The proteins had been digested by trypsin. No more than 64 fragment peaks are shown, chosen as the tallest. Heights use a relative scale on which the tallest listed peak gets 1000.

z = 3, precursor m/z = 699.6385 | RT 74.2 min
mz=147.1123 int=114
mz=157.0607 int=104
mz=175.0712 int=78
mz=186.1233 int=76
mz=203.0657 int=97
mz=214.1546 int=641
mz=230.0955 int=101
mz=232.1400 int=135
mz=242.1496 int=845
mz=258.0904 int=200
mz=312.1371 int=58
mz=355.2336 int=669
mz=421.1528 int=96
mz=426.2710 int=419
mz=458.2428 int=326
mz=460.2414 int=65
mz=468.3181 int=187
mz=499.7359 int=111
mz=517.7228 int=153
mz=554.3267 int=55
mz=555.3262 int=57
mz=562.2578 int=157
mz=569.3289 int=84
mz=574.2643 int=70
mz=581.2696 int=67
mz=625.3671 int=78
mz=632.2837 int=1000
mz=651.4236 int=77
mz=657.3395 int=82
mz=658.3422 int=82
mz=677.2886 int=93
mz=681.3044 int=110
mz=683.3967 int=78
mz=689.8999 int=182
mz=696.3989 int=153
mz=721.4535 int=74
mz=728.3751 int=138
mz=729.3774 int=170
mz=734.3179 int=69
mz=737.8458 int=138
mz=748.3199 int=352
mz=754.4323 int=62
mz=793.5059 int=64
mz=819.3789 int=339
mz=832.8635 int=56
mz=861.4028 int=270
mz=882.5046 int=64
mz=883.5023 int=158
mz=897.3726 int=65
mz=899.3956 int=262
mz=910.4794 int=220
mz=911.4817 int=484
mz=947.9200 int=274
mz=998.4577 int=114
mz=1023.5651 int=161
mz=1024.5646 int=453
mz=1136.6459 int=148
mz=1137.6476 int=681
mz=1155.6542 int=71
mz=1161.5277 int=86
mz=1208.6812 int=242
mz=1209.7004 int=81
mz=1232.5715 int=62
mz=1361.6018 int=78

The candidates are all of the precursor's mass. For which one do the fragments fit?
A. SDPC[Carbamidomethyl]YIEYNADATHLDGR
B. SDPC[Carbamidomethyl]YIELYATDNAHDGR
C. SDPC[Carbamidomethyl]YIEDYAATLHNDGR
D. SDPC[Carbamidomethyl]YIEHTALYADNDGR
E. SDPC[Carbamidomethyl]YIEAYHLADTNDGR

Result: E, SDPC[Carbamidomethyl]YIEAYHLADTNDGR. Totals of matched b and y ions: 9 for A, 9 for B, 9 for C, 9 for D and 17 for E.

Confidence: very strong
Identified fragments:
mz,ion
175.0712,a2
203.0657,b2
232.1400,y2
421.1528,internal PC[Carbamidomethyl]Y
499.7359,y9(2+)
562.2578,y5
581.2696,y10(2+)
632.2837,y16(3+)
677.2886,y6
681.3044,y12(2+)
734.3179,internal PC[Carbamidomethyl]YIEA
737.8458,y13(2+)
748.3199,y7
819.3789,y14(2+)
861.4028,y8
899.3956,y15(2+)
947.9200,y16(2+)
998.4577,y9
1161.5277,y10
1232.5715,y11
1361.6018,y12